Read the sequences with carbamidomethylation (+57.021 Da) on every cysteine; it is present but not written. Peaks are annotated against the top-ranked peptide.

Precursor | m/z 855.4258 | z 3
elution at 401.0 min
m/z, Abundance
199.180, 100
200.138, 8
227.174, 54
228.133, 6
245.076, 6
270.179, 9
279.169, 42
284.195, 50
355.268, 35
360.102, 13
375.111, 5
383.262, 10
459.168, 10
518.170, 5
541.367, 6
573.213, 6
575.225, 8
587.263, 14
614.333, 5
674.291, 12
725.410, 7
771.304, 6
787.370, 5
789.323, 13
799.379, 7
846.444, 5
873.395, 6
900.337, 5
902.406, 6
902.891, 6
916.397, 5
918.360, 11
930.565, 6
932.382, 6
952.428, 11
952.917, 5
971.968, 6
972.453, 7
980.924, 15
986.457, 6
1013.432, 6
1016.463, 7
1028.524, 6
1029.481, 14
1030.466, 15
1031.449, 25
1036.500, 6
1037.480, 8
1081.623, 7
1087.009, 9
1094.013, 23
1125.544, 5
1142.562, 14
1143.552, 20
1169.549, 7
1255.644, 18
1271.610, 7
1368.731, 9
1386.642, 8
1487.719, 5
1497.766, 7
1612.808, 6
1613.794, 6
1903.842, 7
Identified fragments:
* 279.169 = y2 +IF
* 1169.549 = y21 2+
* 227.174 = b2 +IL
* 284.195 = b3 +G
* 383.262 = b4 +V
* 799.379 = b8
* 1028.524 = b10 +TK
* 1142.562 = b11 +N
* 1255.644 = b12 +I
* 1368.731 = b13 +L
* 1497.766 = b14 +E
* 1612.808 = b15 +D
* 971.968 = b18 2+ +SKD
* 1036.500 = b19 2+ +E
* 1094.013 = b20 2+ +D
* 1143.552 = b21 2+ +V
* 1125.544 = b11-NH3
* 199.180 = a2
* 355.268 = a4
* 200.138 = int NI-CO
* 228.133 = int NI
* 245.076 = int DE
* 270.179 = int LGV
* 360.102 = int DED
* 459.168 = int DEDV
Candidate sequences:
  ILGVGDEDTKNILEDSKDEDVIF | 0.99
Backbone bonds with an ion: 14 of 22; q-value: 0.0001; From protein: V-type proton ATPase subunit D (TRIADDRAFT_63587, B3RJZ5); Location: 222-244

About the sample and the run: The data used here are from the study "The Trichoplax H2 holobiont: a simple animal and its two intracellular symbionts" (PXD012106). Material from Trichoplax sp. H2 was analysed. Sample conditions: material: whole animals. Protein digestion was performed with trypsin. The instrument in this experiment was Q Exactive; ions were fragmented by HCD.